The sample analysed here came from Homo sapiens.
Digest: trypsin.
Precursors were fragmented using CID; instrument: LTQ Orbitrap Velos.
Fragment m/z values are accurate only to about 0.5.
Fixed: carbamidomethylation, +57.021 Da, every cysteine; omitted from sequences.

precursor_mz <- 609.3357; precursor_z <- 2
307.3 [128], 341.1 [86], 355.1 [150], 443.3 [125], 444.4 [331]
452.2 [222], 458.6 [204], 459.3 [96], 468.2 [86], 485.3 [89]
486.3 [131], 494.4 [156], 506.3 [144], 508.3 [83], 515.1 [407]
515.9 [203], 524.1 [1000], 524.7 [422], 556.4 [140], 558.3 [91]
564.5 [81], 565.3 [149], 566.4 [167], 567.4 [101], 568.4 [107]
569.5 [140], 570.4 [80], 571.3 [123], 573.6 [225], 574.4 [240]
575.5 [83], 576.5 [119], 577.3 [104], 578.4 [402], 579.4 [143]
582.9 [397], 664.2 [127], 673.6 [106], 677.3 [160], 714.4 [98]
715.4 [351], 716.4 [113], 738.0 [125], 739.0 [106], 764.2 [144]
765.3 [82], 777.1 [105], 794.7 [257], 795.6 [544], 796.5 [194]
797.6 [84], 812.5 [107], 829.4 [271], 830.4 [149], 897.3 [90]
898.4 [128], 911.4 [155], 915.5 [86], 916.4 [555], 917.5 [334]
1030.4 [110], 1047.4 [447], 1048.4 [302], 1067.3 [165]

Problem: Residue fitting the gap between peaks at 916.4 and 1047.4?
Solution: Subtraction gives 131.0, which matches the residue mass of methionine (M) (131.0).

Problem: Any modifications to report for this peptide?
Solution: Yes, namely a SILAC label on K12.

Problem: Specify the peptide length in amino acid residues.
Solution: Number of residues: 12.

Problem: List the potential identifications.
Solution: AVMSNLSAHGVK[Label:2H(4)]
Reliability: very strong
Other possibilities: none found

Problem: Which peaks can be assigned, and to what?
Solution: y10^2 = 524.1; y9 = 916.4; y10 = 1047.4; y7 = 715.4; y9 iso1 = 917.5; y4 = 444.4; y10 iso1 = 1048.4; y8 = 829.4; b9 = 911.4; y8 iso1 = 830.4; y9-18 = 898.4; y7 iso1 = 716.4; y10-17 = 1030.4